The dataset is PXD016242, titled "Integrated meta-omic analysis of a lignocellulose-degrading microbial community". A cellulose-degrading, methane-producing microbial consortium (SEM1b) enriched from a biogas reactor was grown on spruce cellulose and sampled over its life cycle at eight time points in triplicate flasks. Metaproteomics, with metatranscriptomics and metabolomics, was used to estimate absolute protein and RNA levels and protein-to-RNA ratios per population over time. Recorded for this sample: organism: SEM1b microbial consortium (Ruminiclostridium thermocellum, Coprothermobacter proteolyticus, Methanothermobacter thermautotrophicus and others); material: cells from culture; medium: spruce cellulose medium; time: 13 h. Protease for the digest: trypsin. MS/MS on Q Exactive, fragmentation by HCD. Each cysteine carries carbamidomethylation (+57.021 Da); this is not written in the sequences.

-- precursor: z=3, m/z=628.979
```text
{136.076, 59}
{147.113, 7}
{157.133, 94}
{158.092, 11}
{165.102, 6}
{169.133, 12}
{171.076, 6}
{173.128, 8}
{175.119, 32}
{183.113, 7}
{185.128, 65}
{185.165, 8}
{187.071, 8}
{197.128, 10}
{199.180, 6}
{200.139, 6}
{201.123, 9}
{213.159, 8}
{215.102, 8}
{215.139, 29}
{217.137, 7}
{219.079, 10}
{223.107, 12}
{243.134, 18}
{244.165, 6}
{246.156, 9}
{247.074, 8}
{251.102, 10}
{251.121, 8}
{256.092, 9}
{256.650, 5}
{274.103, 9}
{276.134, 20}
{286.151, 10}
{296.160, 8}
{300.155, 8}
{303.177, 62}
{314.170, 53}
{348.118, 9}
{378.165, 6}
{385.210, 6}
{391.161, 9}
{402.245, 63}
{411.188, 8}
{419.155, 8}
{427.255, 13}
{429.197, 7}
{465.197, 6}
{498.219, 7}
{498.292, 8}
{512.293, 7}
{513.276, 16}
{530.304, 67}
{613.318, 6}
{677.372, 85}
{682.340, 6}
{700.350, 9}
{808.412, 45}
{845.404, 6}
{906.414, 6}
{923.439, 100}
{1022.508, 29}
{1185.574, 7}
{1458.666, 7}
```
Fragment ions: 175.119 is y1, 246.156 is y2, 303.177 is y3, 402.245 is y4, 530.304 is y5, 677.372 is y6, 808.412 is y7, 923.439 is y8, 1022.508 is y9, 1185.574 is y10, 1458.666 is y13, 185.128 is b2, 314.170 is b3, 427.255 is b4, 498.292 is b5, 613.318 is b6, 700.350 is b7, 158.092 is y1-NH3, 286.151 is y3-NH3, 513.276 is y5-NH3, 906.414 is y8-NH3, 296.160 is b3-H2O, 682.340 is b7-H2O, 845.404 is b8-H2O, 157.133 is a2, 187.071 is internal AD, 215.102 is internal VD, 215.139 is internal IE-CO, 219.079 is internal DM-CO, 223.107 is internal SY-CO, 243.134 is internal IE, 247.074 is internal DM, 251.102 is internal SY, 256.092 is internal ADS-H2O, 274.103 is internal ADS, 276.134 is internal FQ, 300.155 is internal IAD, 378.165 is internal YVD, 429.197 is internal EIAD, 465.197 is internal DSYV, 136.076 is Imm-Y
Best candidate: AIEIADSYVDMFQVGAR (confidence 99%)
Mods: none | Theoretical neutral mass: 1883.9087 Da | Bond coverage: 15 of 16 | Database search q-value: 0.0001 | Protein match: Phospho-2-dehydro-3-deoxyheptonate aldolase (Cthe_1795, A3DGD7) | Neutral mass: 1883.915 Da